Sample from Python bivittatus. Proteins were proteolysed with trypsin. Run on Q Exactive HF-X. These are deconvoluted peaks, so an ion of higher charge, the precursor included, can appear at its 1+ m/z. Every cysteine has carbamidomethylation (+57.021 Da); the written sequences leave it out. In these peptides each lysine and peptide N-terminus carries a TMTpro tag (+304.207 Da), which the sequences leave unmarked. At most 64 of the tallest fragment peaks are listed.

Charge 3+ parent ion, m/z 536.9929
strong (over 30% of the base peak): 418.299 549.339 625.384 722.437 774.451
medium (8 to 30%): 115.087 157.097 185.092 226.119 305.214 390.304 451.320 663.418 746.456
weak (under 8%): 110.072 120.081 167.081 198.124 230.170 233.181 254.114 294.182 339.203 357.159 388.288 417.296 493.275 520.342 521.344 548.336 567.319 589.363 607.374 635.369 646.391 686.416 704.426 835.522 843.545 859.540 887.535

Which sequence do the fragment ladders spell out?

For precursor m/z 536.9929 and charge 3+: neutral mass 1607.957 Da.

For the y series, read from the C-terminus and start from water plus a proton (19.018):
y1 451.320: +432.302 = K(+304.21)
y3 625.384: +174.064 = maybe S + S
y4 722.437: +97.053 = P
y5 835.522: +113.085 = L/I
Last y -> MH+ (whole peptide): 773.44 = a gap (residues unknown)

b ions in order from the N-terminus, measured from a proton (1.007):
b1 418.299: +417.292 = L/I with the terminal +304.21
b2 549.339: +131.040 = M
b3 646.391: +97.052 = P
b4 774.451: +128.060 = Q
b5 887.535: +113.084 = L/I

From these steps alone: LMPQLP(174.064 Da)K. L = Leu or Ile.

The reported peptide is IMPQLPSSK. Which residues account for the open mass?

SS weighs 174.064, for the gap of 174.064.
Calculated mass 1607.957 Da; observed 1607.957 Da.

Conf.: very high
Marked peaks: 157.10 (PS-CO internal), 167.08 (PS-H2O internal), 185.09 (PS internal), 198.12 (PQ-CO internal), 226.12 (PQ internal), 305.21 (tag ion), 339.20 (PQL internal), 357.16 (MPQ internal), 390.30 (a1), 418.30 (b1), 451.32 (y1), 520.34 (y2-H2O), 521.34 (a2), 549.34 (b2), 607.37 (y3-H2O), 625.38 (y3), 646.39 (b3), 704.43 (y4-H2O), 722.44 (y4), 746.46 (a4), 774.45 (b4), 835.52 (y5), 859.54 (a5), 887.54 (b5)